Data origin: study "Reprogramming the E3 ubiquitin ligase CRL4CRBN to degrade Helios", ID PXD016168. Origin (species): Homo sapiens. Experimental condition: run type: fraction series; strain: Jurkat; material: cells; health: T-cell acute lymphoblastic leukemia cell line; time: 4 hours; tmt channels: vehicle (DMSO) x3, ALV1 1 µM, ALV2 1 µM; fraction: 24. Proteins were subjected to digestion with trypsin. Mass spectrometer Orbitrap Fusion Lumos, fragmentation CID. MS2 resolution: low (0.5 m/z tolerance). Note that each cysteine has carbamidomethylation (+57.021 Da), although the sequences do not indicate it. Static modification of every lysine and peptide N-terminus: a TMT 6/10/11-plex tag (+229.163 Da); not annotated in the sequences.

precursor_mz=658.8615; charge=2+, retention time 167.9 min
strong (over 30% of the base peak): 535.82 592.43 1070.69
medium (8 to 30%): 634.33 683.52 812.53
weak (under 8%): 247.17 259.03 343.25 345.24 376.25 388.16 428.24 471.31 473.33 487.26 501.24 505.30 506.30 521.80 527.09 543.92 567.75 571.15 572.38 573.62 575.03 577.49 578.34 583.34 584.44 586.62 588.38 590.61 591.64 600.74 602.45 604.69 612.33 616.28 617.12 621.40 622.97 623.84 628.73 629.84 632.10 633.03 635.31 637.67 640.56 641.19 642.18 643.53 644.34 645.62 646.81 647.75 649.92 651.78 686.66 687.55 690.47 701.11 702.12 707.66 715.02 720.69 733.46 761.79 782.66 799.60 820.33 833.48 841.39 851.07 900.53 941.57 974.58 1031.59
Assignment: IQLVEEELD
Probability: 0.99
PTMs: only the fixed ones
Elemental formula: C55[13C]4H98N11[15N]O21
Matched intensity: 26%
Bonds covered: 5 of 8
Observed mass: 1315.708 Da
Termini: one end was not made by the enzyme
Stretches of unproven order: I1-Q2, L3-V4, L8-D9
What each peak is: b7 1070.69, b4 683.52, b5 812.53, y5 634.33, b6 941.57, p-H2O 2+ 649.92, b2 471.31, y3 376.25, y2 247.17, y4 505.30, y5 iso1 635.31, y4 iso1 506.30